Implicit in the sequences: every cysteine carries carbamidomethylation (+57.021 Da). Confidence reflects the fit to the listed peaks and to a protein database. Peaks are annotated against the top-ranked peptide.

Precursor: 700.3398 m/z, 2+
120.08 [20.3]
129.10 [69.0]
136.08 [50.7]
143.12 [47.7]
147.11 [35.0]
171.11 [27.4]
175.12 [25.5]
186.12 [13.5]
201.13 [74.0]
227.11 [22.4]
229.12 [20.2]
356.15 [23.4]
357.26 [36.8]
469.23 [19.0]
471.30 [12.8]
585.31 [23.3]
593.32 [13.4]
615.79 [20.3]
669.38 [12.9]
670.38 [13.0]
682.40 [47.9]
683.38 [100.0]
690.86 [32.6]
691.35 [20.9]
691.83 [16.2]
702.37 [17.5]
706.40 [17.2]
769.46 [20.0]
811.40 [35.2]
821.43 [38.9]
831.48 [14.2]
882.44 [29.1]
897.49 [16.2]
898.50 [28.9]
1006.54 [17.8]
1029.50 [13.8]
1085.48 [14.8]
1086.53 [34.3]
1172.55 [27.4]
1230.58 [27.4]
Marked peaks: 175.12 y1 +R; 593.32 y5; 706.40 y6 +L; 821.43 y7 +D; 1006.54 y9 +GK; 585.31 y10^2 +Y; 691.83 precursor-NH3^2; 136.08 imm. Y
Plausible peptides:
* DDYGKDLTSVMR	0.95
Elemental formula: C58H94N16O22S
Calculated mass: 1398.6449 Da
Bond coverage: 6 of 11
Species: Homo sapiens
Order not shown by the fragments: G4-K5, T8-M11

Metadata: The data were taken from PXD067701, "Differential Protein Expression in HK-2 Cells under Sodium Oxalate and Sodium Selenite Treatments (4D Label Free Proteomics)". This sample is of Homo sapiens origin. Sample details: strain: HK-2; material: cells. The digesting enzyme was trypsin. Spectra were acquired by HCD fragmentation; the instrument was Q Exactive.